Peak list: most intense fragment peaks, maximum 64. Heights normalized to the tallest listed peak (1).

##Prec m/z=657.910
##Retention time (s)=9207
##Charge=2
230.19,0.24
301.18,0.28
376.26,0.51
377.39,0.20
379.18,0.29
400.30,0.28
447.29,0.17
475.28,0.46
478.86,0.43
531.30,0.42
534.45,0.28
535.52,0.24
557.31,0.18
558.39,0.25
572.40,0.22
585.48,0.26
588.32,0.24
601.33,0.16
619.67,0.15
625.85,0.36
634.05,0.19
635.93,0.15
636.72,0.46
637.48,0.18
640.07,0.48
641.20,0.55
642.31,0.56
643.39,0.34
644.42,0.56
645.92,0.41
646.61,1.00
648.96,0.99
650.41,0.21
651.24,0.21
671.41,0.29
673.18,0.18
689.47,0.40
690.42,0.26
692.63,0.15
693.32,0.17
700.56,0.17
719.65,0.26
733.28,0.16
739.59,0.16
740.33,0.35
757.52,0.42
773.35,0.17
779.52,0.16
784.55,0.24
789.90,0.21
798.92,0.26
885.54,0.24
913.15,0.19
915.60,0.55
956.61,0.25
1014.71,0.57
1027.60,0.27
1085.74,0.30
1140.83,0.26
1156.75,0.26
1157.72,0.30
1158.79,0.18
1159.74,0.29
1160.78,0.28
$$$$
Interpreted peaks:
y5	558.39
y6 +I	671.41
y7 +L	784.55
y8 +M	915.60
y9 +V	1014.71
b1 +[TMT6plex]-A	301.18
b2 +V	400.30
b3 +M	531.30
b4 +L	644.42
b5 +I	757.52
b6 +Q	885.54
b7 +A	956.61
b8 +A	1027.60
b9 +I	1140.83
b5-H2O	739.59
parent-H2O++	648.96
Candidate sequences:
  [TMT6plex]-AVMLIQAAIR | firm
Modifications: a TMT 6/10/11-plex tag on the N-terminus
Elemental formula: C56[13C]4H108N15[15N]O14S
Calculated mass: 1313.8056 Da
Explained intensity: 30%
Cleavages seen: 9 of 9
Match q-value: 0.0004
Observed mass: 1313.805 Da
Residues whose order the peaks leave open: none

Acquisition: Sample source (organism): Homo sapiens. The digestion used trypsin. MS/MS on Orbitrap Fusion Lumos, fragmentation by CID. MS2 resolution: low (0.5 m/z tolerance).